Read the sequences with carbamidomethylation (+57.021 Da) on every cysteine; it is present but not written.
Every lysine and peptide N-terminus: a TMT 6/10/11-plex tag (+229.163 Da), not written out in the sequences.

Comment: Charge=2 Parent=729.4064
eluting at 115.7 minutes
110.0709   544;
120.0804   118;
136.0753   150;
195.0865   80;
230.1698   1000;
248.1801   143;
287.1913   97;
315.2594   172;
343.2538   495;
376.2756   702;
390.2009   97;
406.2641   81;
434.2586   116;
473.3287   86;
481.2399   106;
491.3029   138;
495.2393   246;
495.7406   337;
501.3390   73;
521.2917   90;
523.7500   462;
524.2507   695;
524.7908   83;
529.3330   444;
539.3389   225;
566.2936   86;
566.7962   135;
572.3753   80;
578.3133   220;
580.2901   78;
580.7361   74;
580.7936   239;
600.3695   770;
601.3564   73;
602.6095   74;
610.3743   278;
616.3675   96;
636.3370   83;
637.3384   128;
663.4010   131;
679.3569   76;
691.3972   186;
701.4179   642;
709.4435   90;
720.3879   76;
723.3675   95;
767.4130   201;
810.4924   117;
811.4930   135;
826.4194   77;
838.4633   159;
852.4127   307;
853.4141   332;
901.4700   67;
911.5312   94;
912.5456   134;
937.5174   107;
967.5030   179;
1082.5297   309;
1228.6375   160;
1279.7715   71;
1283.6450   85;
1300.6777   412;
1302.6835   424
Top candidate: GFSGIFEDK, almost certain
Molecular formula: C62[13C]8H106N12[15N]2O19
Backbone bonds with an ion: 8 of 8
Observed mass: 1456.798 Da
Assigned peaks: Imm-F at 120.0804 | tag ion at 230.1698 | b1+ at 287.1913 | y1+ at 376.2756 | internal-IFE at 390.2009 | a2+ at 406.2641 | b2+ at 434.2586 | y2+ at 491.3029 | b3+ at 521.2917 | b4+ at 578.3133 | a5+ at 663.4010 | b5+ at 691.3972 | y4+ at 767.4130 | b6+ at 838.4633 | y6+ at 937.5174 | b7+ at 967.5030 | b8+ at 1082.5297

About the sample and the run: The sample was taken from Felis catus. Experimental condition: material: kidney medulla. Enzyme: trypsin. Spectrometer: Orbitrap Fusion Lumos.